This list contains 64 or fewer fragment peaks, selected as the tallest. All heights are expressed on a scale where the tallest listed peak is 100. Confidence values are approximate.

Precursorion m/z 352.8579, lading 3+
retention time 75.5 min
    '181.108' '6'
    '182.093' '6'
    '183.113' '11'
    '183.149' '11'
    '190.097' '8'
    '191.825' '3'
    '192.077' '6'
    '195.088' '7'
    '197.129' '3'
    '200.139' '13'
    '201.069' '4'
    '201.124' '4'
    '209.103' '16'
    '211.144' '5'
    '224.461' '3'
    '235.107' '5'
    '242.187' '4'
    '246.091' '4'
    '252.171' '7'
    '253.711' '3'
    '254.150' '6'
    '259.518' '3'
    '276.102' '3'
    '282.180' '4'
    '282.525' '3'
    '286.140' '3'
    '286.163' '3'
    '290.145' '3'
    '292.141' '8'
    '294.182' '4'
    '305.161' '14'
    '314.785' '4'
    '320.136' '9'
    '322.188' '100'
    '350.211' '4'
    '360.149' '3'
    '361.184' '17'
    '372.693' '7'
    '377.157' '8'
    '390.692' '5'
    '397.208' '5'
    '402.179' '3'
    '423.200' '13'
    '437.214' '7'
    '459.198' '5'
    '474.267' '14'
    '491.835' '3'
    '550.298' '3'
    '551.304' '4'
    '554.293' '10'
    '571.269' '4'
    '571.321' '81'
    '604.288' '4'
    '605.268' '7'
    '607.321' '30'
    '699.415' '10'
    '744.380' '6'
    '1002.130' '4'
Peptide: LQAHGIDFR
Confidence: secure
Modified residues: none; Chemical formula: C47H73N15O13; Monoisotopic mass: 1055.5512 Da; Mass error: +0.6 ppm; From protein: NAD(P)-binding domain-containing protein (CT1076, Q8KDH4); Precursor neutral mass: 1055.552 Da; Order taken from the database: L1-A3, F8-R9
Labelled peaks:
322.19 → y2
437.21 → y3
550.30 → y4
607.32 → y5
744.38 → y6
372.69 → y6^2+
305.16 → y2-NH3
286.14 → internal GID
423.20 → internal HGID
Another precursor seems to contribute: MNLKPLADR (3+), giving b2 246.09, y2 290.15, y3 361.18, y4 474.27, y5 571.32, y6 699.42

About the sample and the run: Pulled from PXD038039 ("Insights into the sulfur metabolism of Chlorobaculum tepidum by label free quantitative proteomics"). The biological material was derived from Chlorobaculum tepidum TLS. Lysis in S-TRAP buffer, TCEP/IAA, S-TRAP digestion, C18 desalting; nanoLC (C18, 45 min gradient for globules, 180 min for cells) on Orbitrap Fusion Lumos, DDA, HCD. Recorded for this sample: material: whole cell lysate; time: 40 hours post incubation. Proteins were digested with trypsin. Fragmentation method: HCD.